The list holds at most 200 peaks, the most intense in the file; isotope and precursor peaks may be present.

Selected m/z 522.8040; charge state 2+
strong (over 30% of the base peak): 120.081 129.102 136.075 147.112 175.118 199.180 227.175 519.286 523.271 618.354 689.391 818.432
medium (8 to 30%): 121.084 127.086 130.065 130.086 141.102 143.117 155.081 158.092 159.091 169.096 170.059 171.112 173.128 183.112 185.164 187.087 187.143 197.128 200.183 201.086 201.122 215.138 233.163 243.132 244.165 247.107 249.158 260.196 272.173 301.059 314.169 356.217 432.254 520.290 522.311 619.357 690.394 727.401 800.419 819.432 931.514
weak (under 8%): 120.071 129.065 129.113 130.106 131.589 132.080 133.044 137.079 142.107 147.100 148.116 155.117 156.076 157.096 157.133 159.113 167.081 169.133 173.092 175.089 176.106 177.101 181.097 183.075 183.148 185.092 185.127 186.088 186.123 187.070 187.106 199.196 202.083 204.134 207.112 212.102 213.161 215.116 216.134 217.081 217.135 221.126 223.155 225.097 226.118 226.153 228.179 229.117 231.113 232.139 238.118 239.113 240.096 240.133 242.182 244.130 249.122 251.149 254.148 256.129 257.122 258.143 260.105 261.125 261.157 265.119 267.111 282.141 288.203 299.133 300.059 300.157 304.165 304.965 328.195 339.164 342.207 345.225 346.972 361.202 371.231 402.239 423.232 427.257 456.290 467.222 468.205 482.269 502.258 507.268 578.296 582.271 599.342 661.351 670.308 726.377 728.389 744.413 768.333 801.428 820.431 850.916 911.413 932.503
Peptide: LLEAVSSLGR (0.99)
Chemical formula: C45H81N13O15
Calculated monoisotopic mass: 1043.5975 Da
Intensity explained: 37%
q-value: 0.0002
Observed mass: 1043.593 Da
Annotation: 199.180 = a2, 818.432 = y8, 519.286 = y5, 175.118 = y1, 689.391 = y7, 227.175 = b2, 618.354 = y6, 819.432 = y8 isotope, 158.092 = y1-NH3, 800.419 = y8-H2O, 931.514 = y9, 619.357 = y6 isotope, 432.254 = y4, 690.394 = y7 isotope, 520.290 = y5 isotope, 314.169 = internal-LEA, 356.217 = b3, 200.183 = a2 isotope, 232.139 = y2, 215.116 = y2-NH3, 240.133 = internal-AVS-H2O, 820.431 = y8 2nd isotope, 328.195 = y3-NH3, 228.179 = b2 isotope, 801.428 = y8-H2O isotope, 129.113 = imm. R, 345.225 = y3, 502.258 = y5-NH3, 427.257 = b4, 258.143 = internal-AVS, 282.141 = internal-EAV-H2O, 300.157 = internal-EAV

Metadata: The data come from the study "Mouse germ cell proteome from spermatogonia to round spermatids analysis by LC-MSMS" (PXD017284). Sample organism: Mus musculus. Proteomic profiling of mouse male germ cells isolated at nine sub-stages of spermatogenesis, from spermatogonia through meiosis to round spermatids. Each sample's peptides were split into five high-pH fractions and each fraction was analysed three times. Sample details: material: male germ cells; fraction: fraction 4. The sample was digested using trypsin. MS2 spectra: HCD, acquired on Q Exactive HF.